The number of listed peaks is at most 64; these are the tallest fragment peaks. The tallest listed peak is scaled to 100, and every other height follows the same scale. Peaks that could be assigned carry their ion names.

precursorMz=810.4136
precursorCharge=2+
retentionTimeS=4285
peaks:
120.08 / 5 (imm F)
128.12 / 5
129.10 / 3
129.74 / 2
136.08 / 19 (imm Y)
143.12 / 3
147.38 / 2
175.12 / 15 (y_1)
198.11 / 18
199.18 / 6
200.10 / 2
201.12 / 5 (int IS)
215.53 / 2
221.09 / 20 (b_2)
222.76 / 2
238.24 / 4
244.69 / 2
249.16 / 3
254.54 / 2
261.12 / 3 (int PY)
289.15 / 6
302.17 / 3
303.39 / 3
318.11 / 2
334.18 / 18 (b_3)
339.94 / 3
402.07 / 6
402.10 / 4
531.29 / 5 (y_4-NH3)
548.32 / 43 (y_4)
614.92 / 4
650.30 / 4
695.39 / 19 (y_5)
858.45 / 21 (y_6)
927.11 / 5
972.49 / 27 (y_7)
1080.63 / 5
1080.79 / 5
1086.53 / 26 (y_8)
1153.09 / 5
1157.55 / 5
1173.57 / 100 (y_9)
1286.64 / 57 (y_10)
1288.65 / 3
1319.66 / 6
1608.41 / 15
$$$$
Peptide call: YGIISNNYFPYLR 0.99
Calculated monoisotopic mass: 1618.8144 Da; Precursor error: -1.1 ppm; Share of listed intensity explained: 73%; Backbone bonds with an ion: 9 of 12; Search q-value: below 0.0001; Taxon: Schistosoma mansoni; Neutral mass: 1618.813 Da

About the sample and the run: The sample analysed here came from Schistosoma mansoni. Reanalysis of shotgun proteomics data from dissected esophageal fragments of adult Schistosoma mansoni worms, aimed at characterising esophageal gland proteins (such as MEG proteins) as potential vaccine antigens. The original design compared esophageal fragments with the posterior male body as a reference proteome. Sample details: material: esophageal fragment of adult worm; time: adult, 45 days after mouse infection. The peptides result from digestion with trypsin. The instrument used was Q Exactive HF.